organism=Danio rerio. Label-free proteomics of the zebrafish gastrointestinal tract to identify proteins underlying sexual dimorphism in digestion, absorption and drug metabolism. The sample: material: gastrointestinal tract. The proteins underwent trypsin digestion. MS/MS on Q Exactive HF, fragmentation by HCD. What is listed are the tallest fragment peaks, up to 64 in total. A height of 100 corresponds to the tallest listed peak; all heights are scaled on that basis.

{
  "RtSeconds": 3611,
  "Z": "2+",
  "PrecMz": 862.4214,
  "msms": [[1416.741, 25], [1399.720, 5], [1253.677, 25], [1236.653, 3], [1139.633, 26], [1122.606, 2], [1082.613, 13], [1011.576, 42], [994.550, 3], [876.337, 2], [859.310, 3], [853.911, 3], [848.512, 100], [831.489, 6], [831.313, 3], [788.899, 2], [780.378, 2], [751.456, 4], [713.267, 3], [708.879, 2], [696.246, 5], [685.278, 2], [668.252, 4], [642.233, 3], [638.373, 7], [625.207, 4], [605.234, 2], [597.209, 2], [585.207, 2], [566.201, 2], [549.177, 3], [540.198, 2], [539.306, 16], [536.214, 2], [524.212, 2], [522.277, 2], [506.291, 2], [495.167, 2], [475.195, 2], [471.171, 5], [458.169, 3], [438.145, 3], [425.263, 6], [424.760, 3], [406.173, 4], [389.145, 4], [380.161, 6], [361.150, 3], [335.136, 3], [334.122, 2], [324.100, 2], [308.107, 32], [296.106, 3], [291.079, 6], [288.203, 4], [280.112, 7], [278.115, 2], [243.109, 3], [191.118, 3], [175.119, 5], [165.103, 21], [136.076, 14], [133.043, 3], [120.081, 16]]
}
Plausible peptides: {"FC[Carbamidomethyl]YNGAYPLVNHLR": "confident"}
Error: -1.0 ppm; Bond coverage: 12 of 13; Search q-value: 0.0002; Protein's organism: Danio rerio; Order not fixed by the main ion series: F1-C2
Ion assignments: 848.512 -> y7; 1011.576 -> y8; 308.107 -> b2; 1139.633 -> y10; 1416.741 -> y12; 1253.677 -> y11; 120.081 -> immonium F; 539.306 -> y4; 136.076 -> immonium Y; 1082.613 -> y9; 638.373 -> y5; 280.112 -> a2; 831.489 -> y7-NH3; 425.263 -> y3; 1399.720 -> y12-NH3; 696.246 -> b6-NH3; 175.119 -> y1; 471.171 -> b3; 625.207 -> b5-NH3; 406.173 -> int(YNGA); 288.203 -> y2; 751.456 -> y6; 1236.653 -> y11-NH3; 853.911 -> precursor-NH3++; 243.109 -> int(NGA); 335.136 -> int(YNG); 438.145 -> int(C[Carbamidomethyl]YN); 424.760 -> y7++; 713.267 -> b6; 994.550 -> y8-NH3; 296.106 -> int(C[Carbamidomethyl]Y-CO); 133.043 -> immonium C(cam); 859.310 -> b7-NH3; 642.233 -> b5; 708.879 -> y12++; 685.278 -> a6; 506.291 -> y8++; 324.100 -> int(C[Carbamidomethyl]Y); 780.378 -> y13-NH3++; 1122.606 -> y10-NH3; 278.115 -> int(YN); 522.277 -> y4-NH3; 876.337 -> b7; 495.167 -> int(C[Carbamidomethyl]YNG)